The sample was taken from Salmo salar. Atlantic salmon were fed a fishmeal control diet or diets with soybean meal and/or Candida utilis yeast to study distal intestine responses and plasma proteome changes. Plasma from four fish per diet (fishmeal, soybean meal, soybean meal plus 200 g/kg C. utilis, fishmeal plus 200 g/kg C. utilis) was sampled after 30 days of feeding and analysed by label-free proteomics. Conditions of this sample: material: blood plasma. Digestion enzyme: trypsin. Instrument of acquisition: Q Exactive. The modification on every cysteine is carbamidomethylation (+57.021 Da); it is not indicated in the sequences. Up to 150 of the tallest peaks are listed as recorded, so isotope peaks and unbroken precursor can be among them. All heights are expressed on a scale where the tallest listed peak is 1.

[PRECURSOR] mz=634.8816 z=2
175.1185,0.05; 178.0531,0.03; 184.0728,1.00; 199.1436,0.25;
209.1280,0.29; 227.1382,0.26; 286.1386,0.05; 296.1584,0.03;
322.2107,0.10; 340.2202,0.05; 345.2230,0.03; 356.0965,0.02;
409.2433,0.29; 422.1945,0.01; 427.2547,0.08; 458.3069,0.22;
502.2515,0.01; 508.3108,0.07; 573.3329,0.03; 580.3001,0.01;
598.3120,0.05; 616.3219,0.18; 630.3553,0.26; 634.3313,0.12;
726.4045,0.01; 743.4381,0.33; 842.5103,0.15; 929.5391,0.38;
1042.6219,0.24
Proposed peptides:
1. [+26.0157]-ISLSVLGDILGR [85%]
2. something unlisted [15%]
Precursor error: -1.1 ppm; Cleavages seen: 9 of 11; Precursor neutral mass: 1267.749 Da
Ion assignments: 175.12: y1+ | 199.14: a2+ | 209.13: b2-H2O+ | 227.14: b2+ | 286.14: int LGD | 322.21: b3-H2O+ | 340.22: b3+ | 345.22: y3+ | 409.24: b4-H2O+ | 427.25: b4+ | 458.31: y4+ | 508.31: b5-H2O+ | 573.33: y5+ | 630.36: y6+ | 743.44: y7+ | 842.51: y8+ | 929.54: y9+ | 1042.62: y10+